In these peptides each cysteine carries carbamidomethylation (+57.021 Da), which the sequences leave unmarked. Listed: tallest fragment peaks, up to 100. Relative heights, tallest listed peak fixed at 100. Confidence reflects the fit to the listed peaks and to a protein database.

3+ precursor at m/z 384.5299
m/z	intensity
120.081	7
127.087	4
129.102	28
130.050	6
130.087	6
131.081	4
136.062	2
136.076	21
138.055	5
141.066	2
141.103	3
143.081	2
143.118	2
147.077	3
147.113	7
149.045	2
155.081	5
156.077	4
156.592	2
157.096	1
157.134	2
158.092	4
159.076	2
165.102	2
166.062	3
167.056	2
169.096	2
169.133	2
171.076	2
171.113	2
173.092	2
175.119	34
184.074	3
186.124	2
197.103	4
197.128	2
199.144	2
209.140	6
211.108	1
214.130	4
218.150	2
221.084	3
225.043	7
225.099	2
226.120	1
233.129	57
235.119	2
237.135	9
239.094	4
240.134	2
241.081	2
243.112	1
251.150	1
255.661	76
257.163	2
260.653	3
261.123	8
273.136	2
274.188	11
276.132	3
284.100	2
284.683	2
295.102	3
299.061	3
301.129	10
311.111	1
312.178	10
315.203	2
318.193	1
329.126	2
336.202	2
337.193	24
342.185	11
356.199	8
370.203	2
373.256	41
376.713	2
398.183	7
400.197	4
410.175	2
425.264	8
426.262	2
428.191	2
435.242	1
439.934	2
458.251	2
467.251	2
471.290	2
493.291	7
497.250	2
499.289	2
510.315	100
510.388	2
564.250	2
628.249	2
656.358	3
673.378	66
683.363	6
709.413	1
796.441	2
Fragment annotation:
175.119: y1
312.178: y2
156.592: y2 2+
425.264: y3
709.413: y6
796.441: y7
467.251: y8 2+
628.249: b6
158.092: y1-NH3
458.251: y8-H2O 2+
155.081: b2-CH4SO
564.250: b6-CH4SO
Candidate peptides:
- AM(ox)HSANVLHR | 90%
Chemical formula: C47H78N18O14S; Cleavages seen: 7 of 9; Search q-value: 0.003

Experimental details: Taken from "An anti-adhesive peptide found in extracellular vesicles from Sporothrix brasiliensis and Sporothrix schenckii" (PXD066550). The sample was sourced from Sporothrix sp. For digestion, trypsin was used. Fragmentation: HCD; instrument: Orbitrap Exploris 480.